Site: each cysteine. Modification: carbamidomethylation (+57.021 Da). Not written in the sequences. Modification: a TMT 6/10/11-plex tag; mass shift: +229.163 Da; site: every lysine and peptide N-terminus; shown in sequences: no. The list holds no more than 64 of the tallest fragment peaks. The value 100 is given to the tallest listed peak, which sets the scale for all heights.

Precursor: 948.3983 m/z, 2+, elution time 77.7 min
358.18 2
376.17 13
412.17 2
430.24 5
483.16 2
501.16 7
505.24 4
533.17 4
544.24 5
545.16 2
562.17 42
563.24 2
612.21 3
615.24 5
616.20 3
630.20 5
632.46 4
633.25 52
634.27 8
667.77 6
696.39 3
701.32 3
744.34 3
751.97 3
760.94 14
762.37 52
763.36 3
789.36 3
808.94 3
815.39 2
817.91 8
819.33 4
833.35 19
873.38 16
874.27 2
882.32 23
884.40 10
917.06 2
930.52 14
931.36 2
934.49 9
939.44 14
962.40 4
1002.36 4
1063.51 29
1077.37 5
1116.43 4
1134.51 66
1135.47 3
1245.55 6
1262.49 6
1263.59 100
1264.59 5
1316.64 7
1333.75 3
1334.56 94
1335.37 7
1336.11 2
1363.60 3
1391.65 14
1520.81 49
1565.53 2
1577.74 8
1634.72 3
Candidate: TSDTQGDEAEAGEGGEN (confident)
Modified residues: only the fixed ones
Monoisotopic mass: 1894.7867 Da
Cleavages seen: 12 of 16
Protein match: 14-3-3 protein zeta/delta (Ywhaz, P63102)
Residues: 229-245
Protein's organism: Rattus norvegicus
Observed mass: 1894.782 Da
Cleavage: one end was not made by the enzyme
Assigned peaks:
1263.59 → b10
1334.56 → b11
1134.51 → y12 or b9
633.25 → y7
762.37 → b5 or y8
1520.81 → b13
562.17 → y6
1063.51 → b8
833.35 → y9
939.44 → parent-H2O++
1391.65 → b12
376.17 → y4
934.49 → b7
1577.74 → b14
1335.37 → b11 iso1
1316.64 → b11-H2O
1262.49 → y13
1077.37 → y11
615.24 → y7-H2O
1264.59 → b10 iso1
544.24 → y6-H2O
533.17 → b3
505.24 → y5
819.33 → b6
962.40 → y10
1634.72 → b15
358.18 → y4-H2O
1565.53 → y16
563.24 → y6 iso1
815.39 → y9-H2O

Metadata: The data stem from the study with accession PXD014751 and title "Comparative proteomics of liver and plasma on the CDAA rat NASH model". Origin (species): Rattus norvegicus. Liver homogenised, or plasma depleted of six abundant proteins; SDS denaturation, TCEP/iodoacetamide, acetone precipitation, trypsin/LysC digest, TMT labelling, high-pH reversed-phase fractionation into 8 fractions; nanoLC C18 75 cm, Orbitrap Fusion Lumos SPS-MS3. Sample details: strain: Han Wistar (RjHan:WI); time: 12 weeks on diet; diet: CDAA and CSAA animals mixed in one TMT plex. The proteins were cleaved with trypsin. Recorded with CID fragmentation (instrument: Orbitrap Fusion Lumos). Fragment m/z values are accurate only to about 0.5.